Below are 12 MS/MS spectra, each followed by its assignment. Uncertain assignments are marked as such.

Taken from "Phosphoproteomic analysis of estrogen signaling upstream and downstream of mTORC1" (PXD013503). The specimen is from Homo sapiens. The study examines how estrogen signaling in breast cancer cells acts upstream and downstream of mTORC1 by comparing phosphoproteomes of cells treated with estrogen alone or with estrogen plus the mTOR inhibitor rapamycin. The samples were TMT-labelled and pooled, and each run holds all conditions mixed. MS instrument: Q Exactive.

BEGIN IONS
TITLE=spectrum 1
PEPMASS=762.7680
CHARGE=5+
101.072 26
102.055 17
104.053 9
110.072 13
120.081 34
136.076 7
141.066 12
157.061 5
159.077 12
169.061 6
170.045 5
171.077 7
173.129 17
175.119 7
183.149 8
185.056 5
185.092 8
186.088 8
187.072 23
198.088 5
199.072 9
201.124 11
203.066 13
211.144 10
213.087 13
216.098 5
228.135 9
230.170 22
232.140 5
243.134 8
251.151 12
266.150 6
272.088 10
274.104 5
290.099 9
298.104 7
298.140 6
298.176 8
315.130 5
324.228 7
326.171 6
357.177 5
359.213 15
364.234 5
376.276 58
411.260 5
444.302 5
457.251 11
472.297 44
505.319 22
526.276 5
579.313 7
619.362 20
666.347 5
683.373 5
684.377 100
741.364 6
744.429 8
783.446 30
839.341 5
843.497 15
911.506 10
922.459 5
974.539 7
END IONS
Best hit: unassigned

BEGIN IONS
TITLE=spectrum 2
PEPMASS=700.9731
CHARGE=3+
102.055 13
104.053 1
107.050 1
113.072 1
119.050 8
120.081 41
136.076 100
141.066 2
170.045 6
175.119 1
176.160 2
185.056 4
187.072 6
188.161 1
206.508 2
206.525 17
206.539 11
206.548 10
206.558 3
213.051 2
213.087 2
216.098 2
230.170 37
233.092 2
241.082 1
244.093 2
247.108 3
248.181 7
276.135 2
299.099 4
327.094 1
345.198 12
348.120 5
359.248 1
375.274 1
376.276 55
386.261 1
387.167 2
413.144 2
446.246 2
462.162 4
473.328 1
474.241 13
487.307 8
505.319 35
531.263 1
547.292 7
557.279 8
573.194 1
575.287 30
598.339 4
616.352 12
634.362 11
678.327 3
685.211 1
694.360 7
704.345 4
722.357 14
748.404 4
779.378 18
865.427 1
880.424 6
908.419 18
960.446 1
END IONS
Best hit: [+229.1629]-DETFGEYS[+79.9663]DNEEK[+229.1629]
ID confidence: 90%
Lower-ranked matches: [+229.1629]-DETFGEY[+79.9663]SDNEEK[+229.1629] [10%]
Too few site-determining ions to place the modification firmly.
Marked peaks, assuming the first: 376.276 -> y1, 505.319 -> y2, 634.362 -> y3, 748.404 -> y4, 345.198 -> b1, 474.241 -> b2, 575.287 -> b3, 722.357 -> b4, 779.378 -> b5, 908.419 -> b6, 359.248 -> y1-NH3, 487.307 -> y2-H2O, 616.352 -> y3-H2O, 557.279 -> b3-H2O, 704.345 -> b4-H2O, 446.246 -> a2, 547.292 -> a3, 694.360 -> a4, 880.424 -> a6, 187.072 -> int(GE), 216.098 -> int(NE-CO), 244.093 -> int(NE), 102.055 -> immonium E, 120.081 -> immonium F, 136.076 -> immonium Y, 230.170 -> tag ion

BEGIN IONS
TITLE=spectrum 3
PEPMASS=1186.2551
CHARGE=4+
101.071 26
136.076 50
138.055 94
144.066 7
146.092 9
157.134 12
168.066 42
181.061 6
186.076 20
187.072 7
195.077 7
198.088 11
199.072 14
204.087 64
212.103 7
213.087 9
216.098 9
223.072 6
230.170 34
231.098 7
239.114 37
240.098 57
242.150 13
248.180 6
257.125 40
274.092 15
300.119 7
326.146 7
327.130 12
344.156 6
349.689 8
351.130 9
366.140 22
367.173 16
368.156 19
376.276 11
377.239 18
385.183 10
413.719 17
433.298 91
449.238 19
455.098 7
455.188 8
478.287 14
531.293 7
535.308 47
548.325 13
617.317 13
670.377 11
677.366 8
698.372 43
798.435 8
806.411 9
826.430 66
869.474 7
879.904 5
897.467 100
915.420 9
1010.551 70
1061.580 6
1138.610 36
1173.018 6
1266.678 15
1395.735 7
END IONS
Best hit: no confident match

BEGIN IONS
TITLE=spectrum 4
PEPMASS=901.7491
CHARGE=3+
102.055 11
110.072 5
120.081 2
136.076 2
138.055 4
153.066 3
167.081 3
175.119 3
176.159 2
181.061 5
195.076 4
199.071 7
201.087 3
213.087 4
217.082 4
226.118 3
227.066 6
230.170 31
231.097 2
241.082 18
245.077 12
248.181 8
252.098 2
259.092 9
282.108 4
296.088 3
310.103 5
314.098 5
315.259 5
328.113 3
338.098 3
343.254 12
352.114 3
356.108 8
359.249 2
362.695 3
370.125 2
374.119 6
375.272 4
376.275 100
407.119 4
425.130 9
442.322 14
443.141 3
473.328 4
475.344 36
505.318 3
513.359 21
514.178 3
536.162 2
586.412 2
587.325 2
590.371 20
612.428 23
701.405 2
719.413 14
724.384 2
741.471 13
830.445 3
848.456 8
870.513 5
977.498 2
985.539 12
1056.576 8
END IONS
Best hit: [+229.1629]-LVAVEEDAES[+79.9663]EDEEEEDVK[+229.1629] as its M+1 isotope
ID confidence: 99%
Marked peaks: 376.275 -> y1, 475.344 -> y2, 590.371 -> y3, 719.413 -> y4, 848.456 -> y5, 977.498 -> y6, 343.254 -> b1, 442.322 -> b2, 513.359 -> b3, 612.428 -> b4, 741.471 -> b5, 870.513 -> b6, 985.539 -> b7, 1056.576 -> b8, 359.249 -> y1-NH3, 701.405 -> y4-H2O, 830.445 -> y5-H2O, 315.259 -> a1, 201.087 -> int(AE), 217.082 -> int(ED-CO), 227.066 -> int(ED-H2O), 231.097 -> int(EE-CO), 241.082 -> int(EE-H2O), 245.077 -> int(ED), 259.092 -> int(EE), 356.108 -> int(EED-H2O), 374.119 -> int(EED), 102.055 -> immonium E, 230.170 -> tag ion

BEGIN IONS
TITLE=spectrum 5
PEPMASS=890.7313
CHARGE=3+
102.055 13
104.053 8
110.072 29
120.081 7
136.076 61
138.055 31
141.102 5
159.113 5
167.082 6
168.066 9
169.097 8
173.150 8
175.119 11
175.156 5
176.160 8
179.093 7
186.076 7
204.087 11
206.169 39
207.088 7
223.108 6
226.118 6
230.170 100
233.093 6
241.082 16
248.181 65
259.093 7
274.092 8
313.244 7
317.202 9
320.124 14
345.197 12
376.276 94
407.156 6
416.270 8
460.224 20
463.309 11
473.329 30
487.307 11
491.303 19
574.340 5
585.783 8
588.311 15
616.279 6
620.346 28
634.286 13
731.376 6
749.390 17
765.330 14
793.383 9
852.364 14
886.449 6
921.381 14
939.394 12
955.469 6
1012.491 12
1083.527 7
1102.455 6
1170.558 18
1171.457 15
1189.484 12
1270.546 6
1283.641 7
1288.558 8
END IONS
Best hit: no reliable match

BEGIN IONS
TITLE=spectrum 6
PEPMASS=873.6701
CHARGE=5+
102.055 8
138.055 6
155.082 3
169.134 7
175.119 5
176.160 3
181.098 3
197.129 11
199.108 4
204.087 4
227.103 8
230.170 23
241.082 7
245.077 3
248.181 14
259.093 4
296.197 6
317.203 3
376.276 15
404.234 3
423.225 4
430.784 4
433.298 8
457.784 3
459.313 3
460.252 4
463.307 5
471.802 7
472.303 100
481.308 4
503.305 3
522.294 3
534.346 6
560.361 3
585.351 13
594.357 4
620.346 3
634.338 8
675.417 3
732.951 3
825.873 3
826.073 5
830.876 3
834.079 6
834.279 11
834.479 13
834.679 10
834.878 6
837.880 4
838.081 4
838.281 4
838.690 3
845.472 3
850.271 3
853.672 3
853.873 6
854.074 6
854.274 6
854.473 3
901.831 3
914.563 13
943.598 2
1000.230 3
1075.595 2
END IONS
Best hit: not identified

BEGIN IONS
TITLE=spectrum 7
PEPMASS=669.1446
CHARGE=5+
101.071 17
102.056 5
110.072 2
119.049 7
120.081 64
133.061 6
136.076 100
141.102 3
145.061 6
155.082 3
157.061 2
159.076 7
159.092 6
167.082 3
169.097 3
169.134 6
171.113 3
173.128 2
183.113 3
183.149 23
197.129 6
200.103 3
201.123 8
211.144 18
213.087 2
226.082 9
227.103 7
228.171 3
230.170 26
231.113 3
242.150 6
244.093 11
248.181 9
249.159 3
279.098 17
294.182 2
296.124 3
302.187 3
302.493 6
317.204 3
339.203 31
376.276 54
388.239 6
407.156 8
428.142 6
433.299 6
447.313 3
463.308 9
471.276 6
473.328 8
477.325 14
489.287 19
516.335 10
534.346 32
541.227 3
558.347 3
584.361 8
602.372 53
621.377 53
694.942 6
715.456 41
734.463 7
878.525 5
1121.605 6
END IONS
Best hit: no confident match

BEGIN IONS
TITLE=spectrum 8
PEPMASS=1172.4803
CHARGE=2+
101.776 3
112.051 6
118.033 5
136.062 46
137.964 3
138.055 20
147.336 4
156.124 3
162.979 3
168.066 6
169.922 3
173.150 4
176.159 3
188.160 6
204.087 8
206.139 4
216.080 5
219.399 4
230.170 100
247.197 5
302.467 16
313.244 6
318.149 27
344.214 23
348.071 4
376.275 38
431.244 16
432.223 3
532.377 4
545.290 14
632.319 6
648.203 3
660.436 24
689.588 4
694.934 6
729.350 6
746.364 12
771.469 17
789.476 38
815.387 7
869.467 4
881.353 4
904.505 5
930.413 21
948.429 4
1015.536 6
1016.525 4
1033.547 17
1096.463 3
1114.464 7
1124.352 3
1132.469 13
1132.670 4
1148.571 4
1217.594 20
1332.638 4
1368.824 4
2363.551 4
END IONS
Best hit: [+229.1629]-NSNSNS[+79.9663]DS[+79.9663]DEDEQRK[+229.1629] as its M+1 isotope
ID confidence: 99%
Marked peaks: 376.275 -> y1, 532.377 -> y2, 660.436 -> y3, 789.476 -> y4, 904.505 -> y5, 1033.547 -> y6, 1148.571 -> y7, 344.214 -> b1, 431.244 -> b2, 545.290 -> b3, 632.319 -> b4, 746.364 -> b5, 771.469 -> y4-H2O, 1015.536 -> y6-H2O, 1016.525 -> y6-NH3, 1217.594 -> y8-H3PO4, 815.387 -> b6-H3PO4, 930.413 -> b7-H3PO4, 230.170 -> tag ion

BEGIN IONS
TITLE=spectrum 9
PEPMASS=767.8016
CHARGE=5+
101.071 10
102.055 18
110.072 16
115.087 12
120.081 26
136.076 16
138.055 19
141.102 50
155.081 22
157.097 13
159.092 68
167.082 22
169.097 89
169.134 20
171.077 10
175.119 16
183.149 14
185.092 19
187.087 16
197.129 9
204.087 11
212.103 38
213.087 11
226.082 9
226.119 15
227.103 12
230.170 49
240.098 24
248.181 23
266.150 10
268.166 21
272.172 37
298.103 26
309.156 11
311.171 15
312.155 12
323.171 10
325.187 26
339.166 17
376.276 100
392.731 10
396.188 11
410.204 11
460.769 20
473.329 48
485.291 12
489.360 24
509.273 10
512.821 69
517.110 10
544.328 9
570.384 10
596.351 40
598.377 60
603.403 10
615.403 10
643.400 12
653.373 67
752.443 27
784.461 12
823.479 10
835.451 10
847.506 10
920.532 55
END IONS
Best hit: no confident match

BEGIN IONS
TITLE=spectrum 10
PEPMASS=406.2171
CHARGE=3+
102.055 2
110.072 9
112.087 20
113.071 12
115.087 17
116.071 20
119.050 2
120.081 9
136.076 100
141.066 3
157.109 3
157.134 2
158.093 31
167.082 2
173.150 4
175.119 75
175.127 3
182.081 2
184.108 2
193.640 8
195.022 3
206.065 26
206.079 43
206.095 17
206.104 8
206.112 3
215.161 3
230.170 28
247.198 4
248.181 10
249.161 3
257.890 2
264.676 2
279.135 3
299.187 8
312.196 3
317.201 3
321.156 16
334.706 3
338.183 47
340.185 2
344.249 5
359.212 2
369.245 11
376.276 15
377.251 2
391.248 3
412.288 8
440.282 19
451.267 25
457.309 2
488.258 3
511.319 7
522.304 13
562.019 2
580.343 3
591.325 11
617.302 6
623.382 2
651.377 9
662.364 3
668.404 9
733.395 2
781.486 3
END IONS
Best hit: [+229.1629]-RAAS[+79.9663]AIYR
ID confidence: 99%
Marked peaks: 175.119 -> y1, 338.183 -> y2, 451.267 -> y3, 522.304 -> y4, 193.640 -> b1 2+, 457.309 -> b2, 264.676 -> b3 2+, 157.109 -> y1-H2O, 158.093 -> y1-NH3, 321.156 -> y2-NH3, 591.325 -> y5-H3PO4, 662.364 -> y6-H3PO4, 733.395 -> y7-H3PO4, 440.282 -> b2-NH3, 511.319 -> b3-NH3, 299.187 -> b4-H3PO4 2+, 668.404 -> b5-H3PO4, 334.706 -> b5-H3PO4 2+, 781.486 -> b6-H3PO4, 391.248 -> b6-H3PO4 2+, 112.087 -> immonium R-NH3, 136.076 -> immonium Y, 230.170 -> tag ion

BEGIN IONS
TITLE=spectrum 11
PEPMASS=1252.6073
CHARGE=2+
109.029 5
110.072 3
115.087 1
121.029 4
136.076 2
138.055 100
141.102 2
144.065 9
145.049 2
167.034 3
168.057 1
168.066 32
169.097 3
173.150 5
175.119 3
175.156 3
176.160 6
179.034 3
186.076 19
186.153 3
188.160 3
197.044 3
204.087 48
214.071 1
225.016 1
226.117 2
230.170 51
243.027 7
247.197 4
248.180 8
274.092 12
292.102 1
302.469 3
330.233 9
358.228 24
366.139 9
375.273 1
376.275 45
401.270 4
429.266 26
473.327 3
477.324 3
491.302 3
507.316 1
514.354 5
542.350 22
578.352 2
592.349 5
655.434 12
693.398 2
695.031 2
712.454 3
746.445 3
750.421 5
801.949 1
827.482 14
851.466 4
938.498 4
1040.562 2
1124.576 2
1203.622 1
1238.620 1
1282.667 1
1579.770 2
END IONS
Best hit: [+229.1629]-QALLGDS[+79.9663]GSQNWSTGTTDK[+229.1629]
ID confidence: 60%
Lower-ranked matches: [+229.1629]-QALLGDSGS[+79.9663]QNWSTGTTDK[+229.1629] [40%]
Too few site-determining ions to place the modification firmly.
Marked peaks, assuming the first: 376.275 -> y1, 491.302 -> y2, 592.349 -> y3, 693.398 -> y4, 750.421 -> y5, 851.466 -> y6, 938.498 -> y7, 1124.576 -> y8, 1238.620 -> y9, 358.228 -> b1, 429.266 -> b2, 542.350 -> b3, 655.434 -> b4, 712.454 -> b5, 827.482 -> b6, 1040.562 -> b9-H3PO4, 1282.667 -> b11-H3PO4, 330.233 -> a1, 401.270 -> a2, 514.354 -> a3, 1203.622 -> precursor-H3PO4 2+, 230.170 -> tag ion

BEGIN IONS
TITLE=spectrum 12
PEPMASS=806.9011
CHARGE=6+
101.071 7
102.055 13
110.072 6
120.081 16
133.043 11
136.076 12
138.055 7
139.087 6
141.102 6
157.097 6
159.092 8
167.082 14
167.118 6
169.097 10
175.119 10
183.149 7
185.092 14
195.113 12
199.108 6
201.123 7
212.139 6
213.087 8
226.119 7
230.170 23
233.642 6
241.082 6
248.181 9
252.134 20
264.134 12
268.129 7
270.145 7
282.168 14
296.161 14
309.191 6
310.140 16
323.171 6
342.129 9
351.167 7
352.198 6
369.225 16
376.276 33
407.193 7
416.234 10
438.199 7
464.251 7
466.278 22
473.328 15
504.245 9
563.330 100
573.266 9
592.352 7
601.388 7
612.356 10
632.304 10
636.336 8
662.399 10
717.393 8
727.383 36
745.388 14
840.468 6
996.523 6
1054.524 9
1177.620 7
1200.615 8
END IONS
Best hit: no peptide assigned